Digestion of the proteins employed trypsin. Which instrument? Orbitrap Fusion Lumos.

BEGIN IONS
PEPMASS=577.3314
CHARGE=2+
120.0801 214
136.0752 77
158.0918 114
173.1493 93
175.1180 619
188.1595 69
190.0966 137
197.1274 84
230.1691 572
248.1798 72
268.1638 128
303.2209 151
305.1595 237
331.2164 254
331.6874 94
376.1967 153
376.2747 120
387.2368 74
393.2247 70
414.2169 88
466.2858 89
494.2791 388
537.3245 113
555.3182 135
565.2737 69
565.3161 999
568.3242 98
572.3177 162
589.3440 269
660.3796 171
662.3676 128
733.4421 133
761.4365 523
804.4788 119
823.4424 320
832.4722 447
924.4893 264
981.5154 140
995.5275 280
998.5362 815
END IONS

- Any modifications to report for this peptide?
  Yes: a TMT 6/10/11-plex tag on the N-terminus.

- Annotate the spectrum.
  - imm. F, 120.08
- imm. Y, 136.08
- y1-NH3, 158.09
- y1, 175.12
- PV internal, 197.13
- cleaved tag, 230.17
- APV internal, 268.16
- a1, 303.22
- y2-NH3, 305.16
- b1, 331.22
- y3-NH3, 376.20
- y3, 393.22
- a2, 466.29
- b2, 494.28
- a3, 537.32
- b3, 565.32
- prec-H2O++, 568.32
- y5-NH3, 572.32
- y5, 589.34
- y6, 660.38
- b4, 662.37
- a5, 733.44
- b5, 761.44
- a6, 804.48
- y7, 823.44
- b6, 832.47

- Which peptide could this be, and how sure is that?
  (tmt)-TYAPVAFR
ID confidence: 99%